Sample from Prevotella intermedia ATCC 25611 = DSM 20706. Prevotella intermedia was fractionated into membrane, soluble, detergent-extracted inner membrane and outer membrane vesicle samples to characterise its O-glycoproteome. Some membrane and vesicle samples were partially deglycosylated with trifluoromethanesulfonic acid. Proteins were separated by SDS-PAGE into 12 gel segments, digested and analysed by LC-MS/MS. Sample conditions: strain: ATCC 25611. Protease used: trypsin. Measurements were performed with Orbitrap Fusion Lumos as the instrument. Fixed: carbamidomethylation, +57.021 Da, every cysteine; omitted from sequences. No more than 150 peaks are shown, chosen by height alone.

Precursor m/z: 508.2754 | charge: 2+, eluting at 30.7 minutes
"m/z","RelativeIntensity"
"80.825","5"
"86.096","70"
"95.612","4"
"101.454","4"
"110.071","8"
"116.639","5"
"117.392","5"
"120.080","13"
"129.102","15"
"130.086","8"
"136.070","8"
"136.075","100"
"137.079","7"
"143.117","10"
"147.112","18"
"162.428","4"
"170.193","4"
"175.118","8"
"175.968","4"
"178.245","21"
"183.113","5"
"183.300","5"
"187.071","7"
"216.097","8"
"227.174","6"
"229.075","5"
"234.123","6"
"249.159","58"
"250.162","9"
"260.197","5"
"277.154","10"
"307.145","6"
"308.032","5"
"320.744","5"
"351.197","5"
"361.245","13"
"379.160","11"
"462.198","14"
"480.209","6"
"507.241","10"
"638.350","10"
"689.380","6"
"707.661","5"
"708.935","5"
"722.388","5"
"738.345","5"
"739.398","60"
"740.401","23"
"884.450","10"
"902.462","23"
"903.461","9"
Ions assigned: L/I immonium (86.10); y1-H2O (129.10); y1-NH3 (130.09); Y immonium (136.08); Y immonium isotope (137.08); y1 (147.11); internal-TN (216.10); a2 (249.16); a2 isotope (250.16); y2 (260.20); b2 (277.15); y3 (361.25); internal-YTN (379.16); internal-TNYT (480.21); y5 (638.35); b6-H2O (738.35); y6 (739.40); y6 isotope (740.40); y7-H2O (884.45); y7 (902.46); y7 isotope (903.46)
Call: LYTNYTIK
Posterior probability: 99%
Precursor mass error: -2.3 ppm
Bond coverage: 6 of 7
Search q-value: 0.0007